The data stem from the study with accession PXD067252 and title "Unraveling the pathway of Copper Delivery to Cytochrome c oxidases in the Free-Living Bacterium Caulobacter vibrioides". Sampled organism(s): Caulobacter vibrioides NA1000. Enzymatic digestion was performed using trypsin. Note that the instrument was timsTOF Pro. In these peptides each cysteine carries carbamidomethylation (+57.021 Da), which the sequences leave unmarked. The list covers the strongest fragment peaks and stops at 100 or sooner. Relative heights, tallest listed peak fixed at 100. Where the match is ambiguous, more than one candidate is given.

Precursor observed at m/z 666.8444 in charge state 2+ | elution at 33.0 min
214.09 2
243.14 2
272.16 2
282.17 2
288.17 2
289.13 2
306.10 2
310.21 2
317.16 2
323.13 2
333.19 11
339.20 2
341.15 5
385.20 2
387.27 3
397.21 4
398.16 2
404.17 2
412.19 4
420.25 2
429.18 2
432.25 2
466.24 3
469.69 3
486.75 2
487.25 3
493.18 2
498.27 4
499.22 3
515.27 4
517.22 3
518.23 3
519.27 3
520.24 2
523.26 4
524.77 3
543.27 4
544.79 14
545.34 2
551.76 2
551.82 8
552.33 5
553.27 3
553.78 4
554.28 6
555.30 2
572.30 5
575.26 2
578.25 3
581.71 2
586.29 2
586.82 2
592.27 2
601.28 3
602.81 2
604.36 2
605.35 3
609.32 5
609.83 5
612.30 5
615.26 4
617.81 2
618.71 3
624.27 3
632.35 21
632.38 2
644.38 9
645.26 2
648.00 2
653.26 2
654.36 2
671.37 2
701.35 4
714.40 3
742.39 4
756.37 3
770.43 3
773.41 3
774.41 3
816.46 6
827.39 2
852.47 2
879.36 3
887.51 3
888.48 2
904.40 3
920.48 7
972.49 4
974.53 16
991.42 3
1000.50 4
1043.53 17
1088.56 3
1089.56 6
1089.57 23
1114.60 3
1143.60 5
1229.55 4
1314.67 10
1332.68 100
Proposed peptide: DDKSAIDGVVWK (fairly high, 90%)
Theoretical neutral mass: 1331.6721 Da
Error: +1.6 ppm
Share of listed intensity explained: 35%
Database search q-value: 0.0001
Protein match: Exodeoxyribonuclease 7 large subunit (xseA, B8GYM1)
Location: 57-68
Species: Caulobacter vibrioides
Precursor neutral mass: 1331.674 Da
Order not fixed by the main ion series: I6-V9, W11-K12
Peaks accounted for:
* 333.19 = y2+
* 432.25 = y3+
* 816.46 = y7+
* 887.51 = y8+
* 974.53 = y9+
* 551.82 = y10++
* 609.32 = y11++
* 517.22 = b5+
* 1000.50 = b10+
* 341.15 = b3-H2O+
* 499.22 = b5-H2O+
* 612.30 = b6-H2O+
* 1332.68 = p+
* 609.83 = y11++ M+1